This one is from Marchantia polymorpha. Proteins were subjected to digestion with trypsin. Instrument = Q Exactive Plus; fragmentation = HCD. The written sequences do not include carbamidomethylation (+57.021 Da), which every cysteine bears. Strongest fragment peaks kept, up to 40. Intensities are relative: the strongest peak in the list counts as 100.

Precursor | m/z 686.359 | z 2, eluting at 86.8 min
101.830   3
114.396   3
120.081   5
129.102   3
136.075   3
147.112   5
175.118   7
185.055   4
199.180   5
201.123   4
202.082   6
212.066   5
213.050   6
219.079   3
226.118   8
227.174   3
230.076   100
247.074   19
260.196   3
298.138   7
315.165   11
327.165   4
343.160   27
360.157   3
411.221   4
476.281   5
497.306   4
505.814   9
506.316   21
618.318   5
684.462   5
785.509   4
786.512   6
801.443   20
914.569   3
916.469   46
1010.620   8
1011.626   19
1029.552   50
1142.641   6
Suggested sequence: DNILDDPLSTLR
Estimated confidence: 0.99
PTMs: none
Calculated monoisotopic mass: 1370.7042 Da
Intensity explained: 65%
Backbone bonds with an ion: 6 of 11
Matched peaks:
m/z 175.118: y1+
m/z 476.281: y4+
m/z 801.443: y7+
m/z 916.469: y8+
m/z 1029.552: y9+
m/z 1142.641: y10+
m/z 230.076: b2+
m/z 343.160: b3+
m/z 212.066: b2-H2O+
m/z 213.050: b2-NH3+
m/z 202.082: a2+
m/z 315.165: a3+
m/z 199.180: internal IL-CO
m/z 201.123: internal LS
m/z 227.174: internal IL
Probable second peptide in the scan: MDIPQTPLTILK, 2+, precursor 685.39. Ions: y1+ 147.112, b2+ 247.074, y2+ 260.196, b3+ 360.157, y6+ 684.462, y7+ 785.509, y9+ 1010.620